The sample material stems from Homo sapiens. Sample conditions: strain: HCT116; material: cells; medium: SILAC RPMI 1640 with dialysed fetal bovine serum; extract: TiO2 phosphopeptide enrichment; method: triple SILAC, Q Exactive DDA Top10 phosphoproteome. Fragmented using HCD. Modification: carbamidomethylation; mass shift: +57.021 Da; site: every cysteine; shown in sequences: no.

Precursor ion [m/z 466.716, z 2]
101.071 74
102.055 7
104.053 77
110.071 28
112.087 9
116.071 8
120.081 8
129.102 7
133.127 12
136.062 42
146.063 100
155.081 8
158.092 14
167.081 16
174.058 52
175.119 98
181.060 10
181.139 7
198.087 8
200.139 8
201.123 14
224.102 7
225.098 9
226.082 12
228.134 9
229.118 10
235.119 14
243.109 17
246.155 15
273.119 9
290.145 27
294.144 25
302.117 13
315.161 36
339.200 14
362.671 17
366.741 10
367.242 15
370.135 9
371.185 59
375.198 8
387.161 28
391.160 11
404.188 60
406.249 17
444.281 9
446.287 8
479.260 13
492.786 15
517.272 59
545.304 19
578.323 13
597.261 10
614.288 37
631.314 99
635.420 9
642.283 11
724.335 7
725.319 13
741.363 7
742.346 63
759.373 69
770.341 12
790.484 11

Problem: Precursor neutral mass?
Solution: From (m/z − 1.00728) × 2 we get 931.417 Da.

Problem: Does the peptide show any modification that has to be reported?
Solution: Yes. Modification(s): acetylation on the N-terminus.

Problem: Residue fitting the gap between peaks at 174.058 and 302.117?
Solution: Peak-to-peak difference 128.059; matches glutamine (Q), residue mass 128.059.

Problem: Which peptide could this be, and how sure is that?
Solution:
- (ac)-MQNLNDR: 0.99

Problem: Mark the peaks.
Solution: 146.063 -> a1, 631.314 -> y5, 175.119 -> y1, 104.053 -> M immonium, 101.071 -> Q immonium, 759.373 -> y6, 742.346 -> y6-NH3, 404.188 -> y3, 371.185 -> y6-H2O++, 517.272 -> y4, 174.058 -> b1, 614.288 -> y5-NH3, 387.161 -> y3-NH3, 290.145 -> y2, 243.109 -> QN internal, 158.092 -> y1-NH3, 302.117 -> b2, 273.119 -> y2-NH3, 112.087 -> R-NH3 immonium, 228.134 -> NL internal, 200.139 -> NL-CO internal, 741.363 -> y6-H2O

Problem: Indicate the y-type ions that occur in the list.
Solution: y1, y2, y3, y4, y5 and y6.

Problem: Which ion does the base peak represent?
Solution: The ion a1 accounts for m/z 146.063: the first residue (M), charge 1+, minus CO.

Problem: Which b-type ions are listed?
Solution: b1 and b2.

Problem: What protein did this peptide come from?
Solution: Keratin, type I cytoskeletal 20 (KRT20, P35900), residues 74 to 80; it is shared, with other genes numbering 14.